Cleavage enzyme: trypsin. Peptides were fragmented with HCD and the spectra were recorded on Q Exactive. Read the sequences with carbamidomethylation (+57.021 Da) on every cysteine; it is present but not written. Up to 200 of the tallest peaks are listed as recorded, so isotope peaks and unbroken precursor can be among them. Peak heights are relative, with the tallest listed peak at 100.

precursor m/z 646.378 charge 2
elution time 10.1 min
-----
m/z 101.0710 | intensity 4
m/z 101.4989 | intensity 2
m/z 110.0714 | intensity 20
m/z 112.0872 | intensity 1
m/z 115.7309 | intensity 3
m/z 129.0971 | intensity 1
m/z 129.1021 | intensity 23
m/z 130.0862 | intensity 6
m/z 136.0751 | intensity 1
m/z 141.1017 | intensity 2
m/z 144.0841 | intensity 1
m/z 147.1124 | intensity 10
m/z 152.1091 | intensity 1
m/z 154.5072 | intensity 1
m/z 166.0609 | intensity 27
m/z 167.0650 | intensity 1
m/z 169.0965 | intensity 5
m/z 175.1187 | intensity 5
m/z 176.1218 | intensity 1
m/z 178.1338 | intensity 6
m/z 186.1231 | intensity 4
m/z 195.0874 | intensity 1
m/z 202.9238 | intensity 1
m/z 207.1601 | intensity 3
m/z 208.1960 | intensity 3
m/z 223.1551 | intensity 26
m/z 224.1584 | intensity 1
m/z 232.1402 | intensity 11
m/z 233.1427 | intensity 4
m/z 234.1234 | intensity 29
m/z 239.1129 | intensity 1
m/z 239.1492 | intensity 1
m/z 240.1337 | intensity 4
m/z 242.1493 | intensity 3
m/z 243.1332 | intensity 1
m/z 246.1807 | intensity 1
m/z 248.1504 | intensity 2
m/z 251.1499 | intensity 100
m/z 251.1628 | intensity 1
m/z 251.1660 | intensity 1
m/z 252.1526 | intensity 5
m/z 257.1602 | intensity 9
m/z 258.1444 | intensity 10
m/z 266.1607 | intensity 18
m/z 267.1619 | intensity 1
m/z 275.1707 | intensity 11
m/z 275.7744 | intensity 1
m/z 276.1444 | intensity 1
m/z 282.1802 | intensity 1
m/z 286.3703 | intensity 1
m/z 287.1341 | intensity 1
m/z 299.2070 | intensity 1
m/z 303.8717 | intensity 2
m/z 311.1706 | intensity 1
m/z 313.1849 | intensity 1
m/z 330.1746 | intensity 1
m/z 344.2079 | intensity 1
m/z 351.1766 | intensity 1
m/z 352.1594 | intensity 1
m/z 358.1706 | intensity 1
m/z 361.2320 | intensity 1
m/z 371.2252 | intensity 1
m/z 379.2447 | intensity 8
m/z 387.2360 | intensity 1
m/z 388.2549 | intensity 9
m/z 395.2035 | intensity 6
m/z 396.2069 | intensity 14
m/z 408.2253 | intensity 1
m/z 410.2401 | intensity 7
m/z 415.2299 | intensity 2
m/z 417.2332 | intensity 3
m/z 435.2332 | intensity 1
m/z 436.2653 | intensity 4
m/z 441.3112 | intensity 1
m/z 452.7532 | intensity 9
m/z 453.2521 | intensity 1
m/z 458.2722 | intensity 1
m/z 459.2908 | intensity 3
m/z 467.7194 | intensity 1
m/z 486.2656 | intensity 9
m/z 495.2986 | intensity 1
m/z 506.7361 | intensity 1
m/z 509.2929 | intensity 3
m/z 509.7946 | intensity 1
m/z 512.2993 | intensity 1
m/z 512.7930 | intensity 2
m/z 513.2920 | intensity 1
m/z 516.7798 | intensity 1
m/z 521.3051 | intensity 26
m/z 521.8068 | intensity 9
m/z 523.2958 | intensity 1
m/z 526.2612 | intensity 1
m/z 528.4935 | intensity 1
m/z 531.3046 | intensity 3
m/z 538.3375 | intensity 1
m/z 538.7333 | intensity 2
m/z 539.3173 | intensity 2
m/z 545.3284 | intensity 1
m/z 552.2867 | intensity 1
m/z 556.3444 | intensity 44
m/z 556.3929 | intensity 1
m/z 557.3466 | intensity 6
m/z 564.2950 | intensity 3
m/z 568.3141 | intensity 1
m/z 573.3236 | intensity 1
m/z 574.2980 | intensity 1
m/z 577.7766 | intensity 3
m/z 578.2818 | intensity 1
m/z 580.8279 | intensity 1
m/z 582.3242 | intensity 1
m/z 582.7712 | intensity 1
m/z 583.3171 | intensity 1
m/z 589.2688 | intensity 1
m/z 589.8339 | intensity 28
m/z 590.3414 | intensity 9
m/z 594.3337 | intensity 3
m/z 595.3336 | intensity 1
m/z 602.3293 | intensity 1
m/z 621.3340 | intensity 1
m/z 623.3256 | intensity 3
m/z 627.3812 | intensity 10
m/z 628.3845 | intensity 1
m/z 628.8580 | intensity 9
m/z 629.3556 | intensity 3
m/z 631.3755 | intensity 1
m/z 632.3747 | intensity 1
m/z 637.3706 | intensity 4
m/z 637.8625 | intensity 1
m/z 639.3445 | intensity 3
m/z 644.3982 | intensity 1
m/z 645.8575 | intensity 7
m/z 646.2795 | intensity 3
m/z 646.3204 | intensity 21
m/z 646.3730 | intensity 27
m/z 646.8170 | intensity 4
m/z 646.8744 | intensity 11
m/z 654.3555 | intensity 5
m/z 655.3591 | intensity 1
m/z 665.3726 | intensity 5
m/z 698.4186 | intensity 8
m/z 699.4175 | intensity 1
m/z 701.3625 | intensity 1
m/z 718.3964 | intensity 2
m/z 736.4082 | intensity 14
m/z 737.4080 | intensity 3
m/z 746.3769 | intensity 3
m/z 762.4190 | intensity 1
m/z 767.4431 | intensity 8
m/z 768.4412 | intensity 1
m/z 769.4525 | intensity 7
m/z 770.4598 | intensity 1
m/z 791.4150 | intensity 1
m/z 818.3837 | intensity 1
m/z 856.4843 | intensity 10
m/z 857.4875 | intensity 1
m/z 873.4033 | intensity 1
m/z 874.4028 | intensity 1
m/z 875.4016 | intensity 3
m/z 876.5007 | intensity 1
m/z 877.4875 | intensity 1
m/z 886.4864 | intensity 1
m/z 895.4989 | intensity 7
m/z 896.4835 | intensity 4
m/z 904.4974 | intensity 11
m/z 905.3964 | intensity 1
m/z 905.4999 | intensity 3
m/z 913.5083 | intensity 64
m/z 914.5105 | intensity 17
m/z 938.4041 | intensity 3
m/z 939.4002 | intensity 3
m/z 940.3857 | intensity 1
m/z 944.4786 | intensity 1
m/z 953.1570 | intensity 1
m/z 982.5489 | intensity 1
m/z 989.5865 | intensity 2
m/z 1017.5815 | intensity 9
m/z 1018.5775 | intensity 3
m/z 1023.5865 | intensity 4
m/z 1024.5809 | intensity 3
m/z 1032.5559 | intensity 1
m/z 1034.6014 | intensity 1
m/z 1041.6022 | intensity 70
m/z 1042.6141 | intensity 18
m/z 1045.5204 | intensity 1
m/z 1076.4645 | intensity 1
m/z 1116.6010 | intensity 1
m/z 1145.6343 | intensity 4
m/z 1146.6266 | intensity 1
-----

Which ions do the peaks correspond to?
147.1124 → y1
275.1707 → y2
388.2549 → y3
459.2908 → y4
556.3444 → y5
627.3812 → y6
698.4186 → y7
769.4525 → y8
856.4843 → y9
913.5083 → y10
1041.6022 → y11
521.3051 → y11++
589.8339 → y12++
251.1499 → b2
379.2447 → b3
436.2653 → b4
523.2958 → b5
594.3337 → b6
665.3726 → b7
736.4082 → b8
417.2332 → b9++
904.4974 → b10
452.7532 → b10++
1017.5815 → b11
509.2929 → b11++
1145.6343 → b12
573.3236 → b12++
129.1021 → y1-H2O
130.0862 → y1-NH3
257.1602 → y2-H2O
258.1444 → y2-NH3
371.2252 → y3-NH3
539.3173 → y5-NH3
895.4989 → y10-H2O
896.4835 → y10-NH3
1023.5865 → y11-H2O
512.2993 → y11-H2O++
512.7930 → y11-NH3++
580.8279 → y12-H2O++
361.2320 → b3-H2O
718.3964 → b8-H2O
408.2253 → b9-H2O++
886.4864 → b10-H2O
223.1551 → a2
495.2986 → a5
876.5007 → a10
989.5865 → a11
637.3706 → precursor-H2O++
637.8625 → precursor-NH3++
646.3730 → precursor++
141.1017 → AP-CO internal
169.0965 → AP internal
186.1231 → KG internal
240.1337 → AAP internal
242.1493 → LQ internal
266.1607 → HK internal
282.1802 → PAL internal
287.1341 → GSAA internal
311.1706 → AAAP internal
313.1849 → ALQ internal
410.2401 → PALQ internal
101.0710 → immonium Q
110.0714 → immonium H
224.1584 → a2 13C
252.1526 → b2 13C
267.1619 → HK internal 13C
453.2521 → b10++ 13C
509.7946 → b11++ 13C
513.2920 → y11-NH3++ 13C
521.8068 → y11++ 13C
557.3466 → y5 13C
595.3336 → b6 13C
628.3845 → y6 13C
646.8744 → precursor++ 13C
699.4175 → y7 13C
737.4080 → b8 13C
770.4598 → y8 13C
857.4875 → y9 13C
905.4999 → b10 13C
914.5105 → y10 13C
1018.5775 → b11 13C
1024.5809 → y11-H2O 13C
1042.6141 → y11 13C

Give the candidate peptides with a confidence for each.
LHKGSAAAPALQK, very high, 99%

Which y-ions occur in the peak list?
y1, y2, y3, y4, y5, y6, y7, y8, y9, y10, y11 and y12.